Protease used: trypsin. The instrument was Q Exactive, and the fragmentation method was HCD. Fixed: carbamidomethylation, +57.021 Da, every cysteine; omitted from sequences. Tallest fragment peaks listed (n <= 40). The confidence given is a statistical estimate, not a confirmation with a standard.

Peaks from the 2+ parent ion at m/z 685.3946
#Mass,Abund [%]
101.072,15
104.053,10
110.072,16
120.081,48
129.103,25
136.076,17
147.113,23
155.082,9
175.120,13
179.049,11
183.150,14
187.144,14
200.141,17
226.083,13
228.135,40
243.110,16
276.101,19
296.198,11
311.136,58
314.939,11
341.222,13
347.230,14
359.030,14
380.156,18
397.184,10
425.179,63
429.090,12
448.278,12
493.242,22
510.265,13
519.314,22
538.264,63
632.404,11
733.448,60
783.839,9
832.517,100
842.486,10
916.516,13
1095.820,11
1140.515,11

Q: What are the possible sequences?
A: {"(pyro)-QAQNIVTLATSIK": "99%"}

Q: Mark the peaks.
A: immonium Q 101.072 | y1-H2O 129.103 | y1 147.113 | a2 155.082 | internal NI-CO 200.141 | internal NI 228.135 | internal QN 243.110 | b3 311.136 | y3 347.230 | a4 397.184 | b4 425.179 | y4 448.278 | a5 510.265 | y5 519.314 | b5 538.264 | y6 632.404 | y7 733.448 | y8 832.517

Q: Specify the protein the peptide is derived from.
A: Citramalyl-CoA lyase, mitochondrial (Clybl, Q8R4N0), residues 324 to 336; number of other genes with the same peptide: 1.

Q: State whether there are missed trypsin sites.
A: It has none.